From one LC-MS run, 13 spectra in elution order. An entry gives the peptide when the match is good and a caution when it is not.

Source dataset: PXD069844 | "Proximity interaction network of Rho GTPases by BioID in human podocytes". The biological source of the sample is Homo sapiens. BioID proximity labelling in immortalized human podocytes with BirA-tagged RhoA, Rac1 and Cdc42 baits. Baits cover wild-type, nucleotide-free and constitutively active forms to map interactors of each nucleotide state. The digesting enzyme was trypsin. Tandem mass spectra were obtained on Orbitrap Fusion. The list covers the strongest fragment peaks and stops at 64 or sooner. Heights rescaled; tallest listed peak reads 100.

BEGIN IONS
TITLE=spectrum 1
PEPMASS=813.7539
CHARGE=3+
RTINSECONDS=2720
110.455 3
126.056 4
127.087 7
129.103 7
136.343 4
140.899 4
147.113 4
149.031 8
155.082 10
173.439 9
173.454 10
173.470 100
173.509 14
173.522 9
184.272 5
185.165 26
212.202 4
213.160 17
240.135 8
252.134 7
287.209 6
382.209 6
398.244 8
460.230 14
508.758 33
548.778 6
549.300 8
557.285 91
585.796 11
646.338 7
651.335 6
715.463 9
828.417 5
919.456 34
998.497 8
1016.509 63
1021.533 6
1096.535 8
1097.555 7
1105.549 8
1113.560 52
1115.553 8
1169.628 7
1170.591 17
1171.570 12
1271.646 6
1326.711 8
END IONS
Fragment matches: 147.113 -> y1, 651.335 -> y6, 919.456 -> y9, 460.230 -> y9++, 1016.509 -> y10, 508.758 -> y10++, 1113.560 -> y11, 557.285 -> y11++, 1170.591 -> y12, 585.796 -> y12++, 213.160 -> b2, 398.244 -> b4, 549.300 -> b12++, 1326.711 -> b15, 129.103 -> y1-H2O, 998.497 -> y10-H2O, 1096.535 -> y11-NH3, 548.778 -> y11-NH3++, 1105.549 -> y24-NH3++, 185.165 -> a2, 127.087 -> GP-CO internal, 155.082 -> GP internal, 240.135 -> PAA internal, 252.134 -> GPP internal, 382.209 -> PAAAA internal
Hits:
1. VLGQSSSKPAAAATGPPPGNTSSTQK (confidence 90%)
PTMs: none
Molecular formula: C102H171N31O38
Intensity explained: 65%
Cleavages seen: 9 of 25
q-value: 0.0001
Order taken from the database: V1-L2, G3-Q4, S5-A12, A13-T14, P18-N20, T21-Q25

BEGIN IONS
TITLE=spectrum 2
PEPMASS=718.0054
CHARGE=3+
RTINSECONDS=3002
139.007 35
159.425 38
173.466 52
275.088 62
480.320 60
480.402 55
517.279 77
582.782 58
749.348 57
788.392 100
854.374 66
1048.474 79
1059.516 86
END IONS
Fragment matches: 517.279 -> y5, 788.392 -> y8, 1059.516 -> y11, 854.374 -> b13
Hits:
1. AGGGGAGGPGASGPAAPSSPSSPSSAR (confidence 60%)

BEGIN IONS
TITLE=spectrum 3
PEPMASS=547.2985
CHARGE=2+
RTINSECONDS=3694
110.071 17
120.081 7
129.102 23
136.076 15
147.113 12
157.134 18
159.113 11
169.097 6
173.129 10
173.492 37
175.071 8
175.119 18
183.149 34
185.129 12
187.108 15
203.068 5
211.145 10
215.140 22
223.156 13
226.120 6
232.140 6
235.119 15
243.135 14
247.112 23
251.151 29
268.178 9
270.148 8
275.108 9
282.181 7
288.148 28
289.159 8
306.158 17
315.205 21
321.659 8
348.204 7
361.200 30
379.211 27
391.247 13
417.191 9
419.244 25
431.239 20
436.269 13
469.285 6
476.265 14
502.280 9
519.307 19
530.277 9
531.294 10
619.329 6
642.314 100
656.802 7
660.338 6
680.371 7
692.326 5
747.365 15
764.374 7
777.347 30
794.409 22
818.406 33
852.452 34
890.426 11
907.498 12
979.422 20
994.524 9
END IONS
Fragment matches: 147.113 -> y1, 315.205 -> y3, 680.371 -> y6, 794.409 -> y7, 907.498 -> y8, 994.524 -> y9, 187.108 -> b2, 129.102 -> y1-H2O, 169.097 -> b2-H2O, 282.181 -> b3-H2O, 660.338 -> b6-H2O, 159.113 -> a2, 136.076 -> immonium Y
Hits:
1. VSLNTYTPAK (confidence 90%)
PTMs: none
Molecular formula: C49H80N12O16
Intensity explained: 16%
Cleavages seen: 6 of 9
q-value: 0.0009
Order taken from the database: T5-T7, P8-A9
Likely also present: IC(cm)ASEIENR/2 at m/z 546.75, with 175.119 -> y1, 275.108 -> b2, 531.294 -> y4, 747.365 -> y6, 818.406 -> y7, 979.422 -> y8

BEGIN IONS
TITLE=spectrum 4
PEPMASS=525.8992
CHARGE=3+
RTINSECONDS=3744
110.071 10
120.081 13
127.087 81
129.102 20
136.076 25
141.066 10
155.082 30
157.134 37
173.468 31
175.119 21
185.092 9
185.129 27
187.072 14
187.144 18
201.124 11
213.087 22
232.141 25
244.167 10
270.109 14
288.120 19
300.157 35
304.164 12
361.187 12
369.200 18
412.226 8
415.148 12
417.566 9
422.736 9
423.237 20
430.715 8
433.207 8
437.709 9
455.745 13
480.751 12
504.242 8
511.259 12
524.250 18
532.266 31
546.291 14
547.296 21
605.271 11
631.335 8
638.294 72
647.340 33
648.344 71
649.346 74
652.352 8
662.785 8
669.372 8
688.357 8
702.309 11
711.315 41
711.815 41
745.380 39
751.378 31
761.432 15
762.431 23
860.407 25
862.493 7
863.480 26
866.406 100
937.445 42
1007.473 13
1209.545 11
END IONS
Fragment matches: 175.119 -> y1, 232.141 -> y2, 369.200 -> y3, 532.266 -> y4, 631.335 -> y5, 688.357 -> y6, 745.380 -> y7, 860.407 -> y8, 1007.473 -> y9, 504.242 -> y9++, 1209.545 -> y11, 605.271 -> y11++, 662.785 -> y12++, 711.315 -> y13++, 155.082 -> b2, 702.309 -> y13-H2O++, 127.087 -> a2, 415.148 -> PDSD internal, 110.071 -> immonium H, 120.081 -> immonium F, 136.076 -> immonium Y, 711.815 -> y13++ isotope
Hits:
1. GPPDSDFDGGVYHGR (confidence 99%)
PTMs: none
Molecular formula: C68H94N20O24
Intensity explained: 34%
Cleavages seen: 12 of 14
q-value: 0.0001
Order taken from the database: G1-P2, S5-D6
Likely also present: LADINYEGR/2 at m/z 525.76, with 185.129 -> b2, 300.157 -> b3, 361.187 -> y3, 524.250 -> y4, 638.294 -> y5, 751.378 -> y6, 866.406 -> y7, 937.445 -> y8

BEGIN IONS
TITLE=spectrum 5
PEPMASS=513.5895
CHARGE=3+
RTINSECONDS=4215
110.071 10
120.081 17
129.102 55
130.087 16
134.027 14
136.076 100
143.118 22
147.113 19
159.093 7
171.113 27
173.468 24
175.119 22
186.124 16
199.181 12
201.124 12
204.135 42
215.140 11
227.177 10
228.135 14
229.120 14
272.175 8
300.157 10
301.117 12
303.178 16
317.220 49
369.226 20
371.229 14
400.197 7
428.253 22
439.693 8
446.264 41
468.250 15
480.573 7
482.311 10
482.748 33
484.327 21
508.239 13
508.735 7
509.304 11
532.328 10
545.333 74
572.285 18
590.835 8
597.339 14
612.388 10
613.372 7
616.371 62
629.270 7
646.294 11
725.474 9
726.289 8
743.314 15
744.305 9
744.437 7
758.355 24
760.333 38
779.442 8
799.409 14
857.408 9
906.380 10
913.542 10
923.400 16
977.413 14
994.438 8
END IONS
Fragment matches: 147.113 -> y1, 204.135 -> y2, 317.220 -> y3, 446.264 -> y4, 545.333 -> y5, 616.371 -> y6, 779.442 -> y7, 371.229 -> b3, 646.294 -> b5, 760.333 -> b6, 923.400 -> b7, 994.438 -> b8, 129.102 -> y1-H2O, 130.087 -> y1-NH3, 186.124 -> y2-H2O, 428.253 -> y4-H2O, 468.250 -> b4-NH3, 629.270 -> b5-NH3, 743.314 -> b6-NH3, 906.380 -> b7-NH3, 977.413 -> b8-NH3, 143.118 -> AV-CO internal, 171.113 -> AV internal, 201.124 -> VE-CO internal, 229.120 -> VE internal, 300.157 -> AVE internal, 136.076 -> immonium Y
Hits:
1. KLENC(cm)NYAVELGK (confidence 75%)
2. KIENC(cm)NYAVELGK (confidence 25%)

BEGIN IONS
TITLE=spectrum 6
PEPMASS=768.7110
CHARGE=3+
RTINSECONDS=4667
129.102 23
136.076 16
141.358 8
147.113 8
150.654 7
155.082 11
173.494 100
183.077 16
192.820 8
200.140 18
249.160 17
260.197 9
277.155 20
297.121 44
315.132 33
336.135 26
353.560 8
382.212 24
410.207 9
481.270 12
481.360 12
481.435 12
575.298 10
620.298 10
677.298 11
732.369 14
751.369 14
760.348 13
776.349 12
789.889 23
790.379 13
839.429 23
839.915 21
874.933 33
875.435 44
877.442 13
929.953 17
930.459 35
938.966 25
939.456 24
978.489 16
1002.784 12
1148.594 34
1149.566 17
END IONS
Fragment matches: 147.113 -> y1, 620.298 -> y5, 877.442 -> y7, 978.489 -> y8, 1148.594 -> y10, 732.369 -> y13++, 789.889 -> y14++, 839.429 -> y15++, 874.933 -> y16++, 938.966 -> y17++, 315.132 -> b3, 129.102 -> y1-H2O, 929.953 -> y17-H2O++, 930.459 -> y17-NH3++, 183.077 -> b2-H2O, 297.121 -> b3-H2O, 410.207 -> b4-H2O, 875.435 -> y16++ isotope
Hits:
1. EANIQAVDSEVGLTKEDTQEK (confidence 99%)
PTMs: none
Molecular formula: C95H158N26O40
Intensity explained: 48%
Cleavages seen: 11 of 20
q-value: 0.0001
Order taken from the database: E1-N3, S9-V11, G12-L13, K15-E16, D17-E20

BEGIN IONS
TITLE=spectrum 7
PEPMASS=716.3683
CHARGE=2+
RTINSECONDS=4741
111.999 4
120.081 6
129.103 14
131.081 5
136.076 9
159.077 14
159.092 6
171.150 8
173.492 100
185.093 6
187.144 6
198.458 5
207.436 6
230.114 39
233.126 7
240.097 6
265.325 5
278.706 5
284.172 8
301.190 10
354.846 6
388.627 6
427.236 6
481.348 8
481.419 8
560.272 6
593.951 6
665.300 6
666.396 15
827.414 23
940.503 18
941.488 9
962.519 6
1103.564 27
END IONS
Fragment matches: 284.172 -> y2, 666.396 -> y6, 827.414 -> y7, 940.503 -> y8, 1103.564 -> y9, 159.077 -> b2, 230.114 -> b3, 129.103 -> y1-H2O, 131.081 -> a2, 136.076 -> immonium Y
Hits:
1. TGAVYLC(cm)PLTAHK (confidence 99%)
PTMs: carboxymethylation on C7
Molecular formula: C64H102N16O19S
Intensity explained: 41%
Cleavages seen: 7 of 12
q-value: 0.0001
Order taken from the database: T1-G2, P8-A11, H12-K13

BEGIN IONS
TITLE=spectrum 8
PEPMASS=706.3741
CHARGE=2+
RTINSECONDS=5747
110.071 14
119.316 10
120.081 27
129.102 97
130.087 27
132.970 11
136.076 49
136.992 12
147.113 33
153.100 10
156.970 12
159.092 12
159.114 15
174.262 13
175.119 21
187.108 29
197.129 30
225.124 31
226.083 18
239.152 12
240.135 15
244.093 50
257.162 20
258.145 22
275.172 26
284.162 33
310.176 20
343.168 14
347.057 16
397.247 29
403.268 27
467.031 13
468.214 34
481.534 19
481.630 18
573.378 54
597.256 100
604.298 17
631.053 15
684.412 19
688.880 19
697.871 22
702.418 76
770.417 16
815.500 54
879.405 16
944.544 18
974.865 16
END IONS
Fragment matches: 147.113 -> y1, 275.172 -> y2, 403.268 -> y3, 573.378 -> y5, 702.418 -> y6, 815.500 -> y7, 944.544 -> y8, 225.124 -> b2, 468.214 -> b4, 597.256 -> b5, 129.102 -> y1-H2O, 130.087 -> y1-NH3, 257.162 -> y2-H2O, 258.145 -> y2-NH3, 684.412 -> y6-H2O, 197.129 -> a2, 697.871 -> precursor-NH3++, 226.083 -> EN-H2O internal, 244.093 -> EN internal
Hits:
1. (pyro)-QLENELEGLKQK (confidence 99%)
PTMs: cyclisation to pyroglutamate on the N-terminus
Molecular formula: C61H102N16O22
Intensity explained: 59%
Cleavages seen: 8 of 11
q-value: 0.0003
Order taken from the database: Q1-L2, E3-N4, G8-L9

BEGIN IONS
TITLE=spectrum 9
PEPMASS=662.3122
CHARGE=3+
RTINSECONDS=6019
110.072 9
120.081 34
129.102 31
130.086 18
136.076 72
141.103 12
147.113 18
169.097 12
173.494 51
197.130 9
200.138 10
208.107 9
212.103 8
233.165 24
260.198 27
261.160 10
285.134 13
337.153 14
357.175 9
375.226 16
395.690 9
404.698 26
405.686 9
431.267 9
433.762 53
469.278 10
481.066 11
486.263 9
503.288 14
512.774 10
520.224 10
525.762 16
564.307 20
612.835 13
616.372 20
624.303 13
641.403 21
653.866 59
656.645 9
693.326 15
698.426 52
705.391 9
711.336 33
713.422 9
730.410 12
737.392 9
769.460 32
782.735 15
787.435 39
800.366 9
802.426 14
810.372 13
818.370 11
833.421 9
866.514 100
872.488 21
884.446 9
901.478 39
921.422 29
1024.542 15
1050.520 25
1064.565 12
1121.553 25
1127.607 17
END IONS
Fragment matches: 147.113 -> y1, 260.198 -> y2, 375.226 -> y3, 503.288 -> y4, 616.372 -> y5, 730.410 -> y6, 787.435 -> y7, 901.478 -> y8, 261.160 -> b2, 129.102 -> y1-H2O, 130.086 -> y1-NH3, 486.263 -> y4-NH3, 884.446 -> y8-NH3, 233.165 -> a2, 656.645 -> precursor-NH3+++, 110.072 -> immonium H, 120.081 -> immonium F, 136.076 -> immonium Y
Hits:
1. LFFHC(cm)SQYNGNLQDLK (confidence 99%)
PTMs: carboxymethylation on C5
Molecular formula: C89H129N23O27S
Intensity explained: 31%
Cleavages seen: 9 of 15
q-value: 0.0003
Order taken from the database: L1-F2, F3-Y8

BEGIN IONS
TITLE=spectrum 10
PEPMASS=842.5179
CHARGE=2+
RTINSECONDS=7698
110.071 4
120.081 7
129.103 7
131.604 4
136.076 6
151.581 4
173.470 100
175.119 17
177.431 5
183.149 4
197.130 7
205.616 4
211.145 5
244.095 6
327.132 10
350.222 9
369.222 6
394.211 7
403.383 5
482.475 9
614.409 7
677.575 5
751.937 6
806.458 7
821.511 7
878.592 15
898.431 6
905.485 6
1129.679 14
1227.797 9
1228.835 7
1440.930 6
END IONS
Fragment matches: 175.119 -> y1, 878.592 -> y8, 327.132 -> b3, 806.458 -> b7, 1129.679 -> b10, 1227.797 -> y11-NH3, 614.409 -> y11-NH3++
Hits:
1. (pyro)-QQSLPLRPIIPLVAR (confidence 90%)
PTMs: cyclisation to pyroglutamate on the N-terminus
Molecular formula: C78H134N22O19
Intensity explained: 24%
Cleavages seen: 4 of 14
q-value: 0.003
Order taken from the database: Q1-S3, L4-R7, P8-I10, P11-A14

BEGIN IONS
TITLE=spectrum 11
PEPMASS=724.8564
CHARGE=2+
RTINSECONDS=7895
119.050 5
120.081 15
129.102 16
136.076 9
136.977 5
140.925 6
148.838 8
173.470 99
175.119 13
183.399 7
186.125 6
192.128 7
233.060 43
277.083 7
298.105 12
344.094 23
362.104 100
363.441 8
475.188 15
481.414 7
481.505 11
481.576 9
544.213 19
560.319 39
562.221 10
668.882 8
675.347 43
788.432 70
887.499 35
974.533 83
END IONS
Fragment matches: 175.119 -> y1, 974.533 -> y8, 233.060 -> b2, 362.104 -> b3, 475.188 -> b4, 344.094 -> b3-H2O
Hits:
1. C(cm)AELEEALQKTR (confidence 90%)
PTMs: carboxymethylation on C1
Molecular formula: C59H101N17O23S
Intensity explained: 37%
Cleavages seen: 4 of 11
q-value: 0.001
Order taken from the database: C1-A2, E5-T11

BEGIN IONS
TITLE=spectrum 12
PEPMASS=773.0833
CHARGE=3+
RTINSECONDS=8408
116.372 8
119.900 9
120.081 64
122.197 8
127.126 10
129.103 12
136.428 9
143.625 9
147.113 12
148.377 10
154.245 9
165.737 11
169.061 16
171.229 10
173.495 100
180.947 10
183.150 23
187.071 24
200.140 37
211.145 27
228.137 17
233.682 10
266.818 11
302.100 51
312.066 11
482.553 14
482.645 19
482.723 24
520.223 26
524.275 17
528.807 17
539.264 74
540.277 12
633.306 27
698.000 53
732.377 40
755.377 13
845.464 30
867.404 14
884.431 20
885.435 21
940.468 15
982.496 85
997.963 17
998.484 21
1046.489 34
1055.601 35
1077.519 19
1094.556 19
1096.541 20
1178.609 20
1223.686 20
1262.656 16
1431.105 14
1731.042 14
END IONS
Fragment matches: 520.223 -> y4, 633.306 -> y5, 732.377 -> y6, 845.464 -> y7, 1055.601 -> y9, 1223.686 -> y11, 884.431 -> b8, 1094.556 -> b10, 1262.656 -> b12, 867.404 -> b8-NH3, 482.723 -> b9-NH3++, 539.264 -> b10-NH3++, 120.081 -> immonium F, 885.435 -> b8 isotope
Hits:
1. EHAFQITGPLPAPLLVLC(cm)PSR (confidence 90%)
PTMs: carboxymethylation on C18
Molecular formula: C106H169N27O29S
Intensity explained: 33%
Cleavages seen: 7 of 20
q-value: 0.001
Order taken from the database: E1-G8, P9-L10, P11-A12, P13-L14, C18-R21

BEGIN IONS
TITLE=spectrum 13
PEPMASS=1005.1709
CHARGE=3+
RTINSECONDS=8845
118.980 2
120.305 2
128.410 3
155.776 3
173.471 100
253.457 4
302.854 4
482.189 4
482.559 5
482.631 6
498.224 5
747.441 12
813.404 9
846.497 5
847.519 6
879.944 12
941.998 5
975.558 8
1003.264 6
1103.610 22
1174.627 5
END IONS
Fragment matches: 747.441 -> y7, 846.497 -> y8, 975.558 -> y9, 1103.610 -> y11, 1174.627 -> y12, 879.944 -> y18++, 813.404 -> b8, 498.224 -> PGEVD internal
Hits:
1. EAGLLEEAVAGSGAPGEVDSAGAEVTSALLSR (confidence 60%)